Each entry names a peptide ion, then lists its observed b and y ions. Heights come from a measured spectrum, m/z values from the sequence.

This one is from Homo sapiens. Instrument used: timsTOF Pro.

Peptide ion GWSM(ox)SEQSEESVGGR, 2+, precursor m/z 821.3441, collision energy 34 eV
244.108;73% [b2]
289.162;81% [y3]
331.140;80% [b3]
388.230;32% [y4]
475.262;76% [y5]
478.175;86% [b4]
565.208;46% [b5]
604.305;61% [y6]
694.250;47% [b6]
733.348;55% [y7]
820.380;56% [y8]
822.309;69% [b7]
909.341;31% [b8]
948.438;100% [y9]
1038.383;33% [b9]
1077.481;26% [y10]
1164.513;56% [y11]
1167.426;58% [b10]
1254.458;9% [b11]
1311.548;28% [y12]
1353.526;20% [b12]

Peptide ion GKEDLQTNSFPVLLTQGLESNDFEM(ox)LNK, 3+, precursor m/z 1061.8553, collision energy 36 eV
261.141;58% [y4++]
261.156;38% [y2]
374.240;37% [y3]
521.275;76% [y4]
650.318;49% [y5]
671.336;33% [b6]
706.822;43% [y12++]
715.370;63% [b13++]
770.851;76% [y13++]
771.912;80% [b14++]
772.384;19% [b7]
797.386;47% [y6]
821.375;48% [y14++]
877.917;23% [y15++]
886.427;14% [b8]
886.465;28% [b16++]
912.413;100% [y7]
914.976;5% [b17++]
934.459;34% [y16++]
971.518;79% [b18++]
973.458;51% [b9]
1026.456;36% [y8]
1032.520;55% [y18++]
1036.039;62% [b19++]
1113.488;30% [y9]
1120.527;50% [b10]
1206.591;61% [y21++]
1242.531;20% [y10]
1267.624;51% [b23++]
1332.145;22% [b24++]
1355.615;32% [y11]

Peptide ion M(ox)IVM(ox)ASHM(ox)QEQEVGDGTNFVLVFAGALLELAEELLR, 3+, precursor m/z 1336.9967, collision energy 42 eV
288.203;23% [y2]
360.195;35% [b3]
401.287;21% [y3]
530.330;27% [y4]
659.372;35% [y5]
730.409;50% [y6]
732.302;65% [b12++]
822.472;61% [y15++]
843.493;48% [y7]
867.860;47% [b15++]
879.014;51% [y16++]
972.536;6% [y8]
1003.916;6% [b18++]
1077.450;53% [b19++]
1077.453;76% [b9]
1085.620;31% [y9]
1126.985;11% [b20++]
1183.527;60% [b21++]
1198.704;45% [y10]
1224.163;14% [y23++]
1233.061;64% [b22++]
1269.741;18% [y11]
1306.595;100% [b23++]
1326.763;58% [y12]
1334.554;17% [b11]
1338.218;35% [y25++]
1342.114;48% [b24++]
1370.624;17% [b25++]
1397.800;20% [y13]
1406.143;61% [b26++]
1462.685;37% [b27++]
1544.868;13% [y14]
1562.665;48% [b13]

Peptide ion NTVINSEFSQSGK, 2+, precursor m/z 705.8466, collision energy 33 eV
216.098;71% [b2]
291.166;100% [y3]
428.250;77% [b4]
506.257;52% [y5]
758.368;13% [b7]
782.368;48% [y7]
869.400;62% [y8]
983.443;33% [y9]
1096.527;23% [y10]
1195.595;6% [y11]

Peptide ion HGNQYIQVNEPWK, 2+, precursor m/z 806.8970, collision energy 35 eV
309.131;100% [b3]
333.192;88% [y2]
430.245;58% [y3]
437.189;49% [b4]
559.287;67% [y4]
600.253;27% [b5]
673.330;21% [y5]
713.337;71% [b6]
772.399;9% [y6]
841.395;65% [b7]
900.457;73% [y7]
940.464;75% [b8]
1013.541;8% [y8]
1054.506;79% [b9]
1176.605;67% [y9]
1183.549;51% [b10]
1418.706;45% [y11]

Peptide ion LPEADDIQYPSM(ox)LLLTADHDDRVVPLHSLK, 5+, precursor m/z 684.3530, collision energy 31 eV
340.187;40% [b3]
347.229;75% [y3]
526.251;85% [b5]
582.348;72% [y10++]
641.278;100% [b6]
754.362;47% [b7]
801.423;58% [y14++]
851.947;50% [y15++]
882.420;80% [b8]
908.489;81% [y16++]
1045.484;53% [b9]
1048.663;64% [y9]

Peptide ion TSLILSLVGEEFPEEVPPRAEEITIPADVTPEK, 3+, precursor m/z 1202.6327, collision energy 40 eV
415.255;68% [b4]
528.339;62% [b5]
728.455;69% [b7]
827.524;75% [b8]
931.997;100% [y17++]
981.531;69% [y18++]
1013.588;49% [b10]
1142.630;31% [b11]
1232.634;76% [y22++]
1375.729;46% [b25++]

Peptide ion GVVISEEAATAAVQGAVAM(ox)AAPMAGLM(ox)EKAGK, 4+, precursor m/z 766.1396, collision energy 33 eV
719.349;100% [y14++]
868.431;76% [y18++]

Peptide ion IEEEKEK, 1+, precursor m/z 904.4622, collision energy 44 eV
243.134;100% [b2]
372.177;35% [b3]
404.250;49% [y3]
501.219;73% [b4]
533.293;39% [y4]
629.314;42% [b5]
662.336;21% [y5]
758.357;49% [b6]
791.378;72% [y6]

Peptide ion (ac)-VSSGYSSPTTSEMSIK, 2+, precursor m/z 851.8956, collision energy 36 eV
478.269;75% [y4]
607.312;100% [y5]
694.344;45% [y6]
993.492;8% [y9]
1356.562;100% [b13]

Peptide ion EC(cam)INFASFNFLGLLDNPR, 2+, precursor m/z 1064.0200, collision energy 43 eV
272.172;100% [y2]
290.081;45% [b2]
403.165;49% [b3]
501.242;64% [y4]
517.208;65% [b4]
614.326;72% [y5]
664.276;54% [b5]
727.410;96% [y6]
735.313;80% [b6]
784.431;61% [y7]
897.515;42% [y8]
969.413;70% [b8]
1083.456;66% [b9]
1158.627;36% [y10]
1305.695;36% [y11]

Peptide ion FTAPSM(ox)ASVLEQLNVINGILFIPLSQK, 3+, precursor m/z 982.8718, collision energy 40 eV
249.123;56% [b2]
362.203;65% [y3]
504.245;63% [b5]
572.340;100% [y5]
1115.682;38% [y10]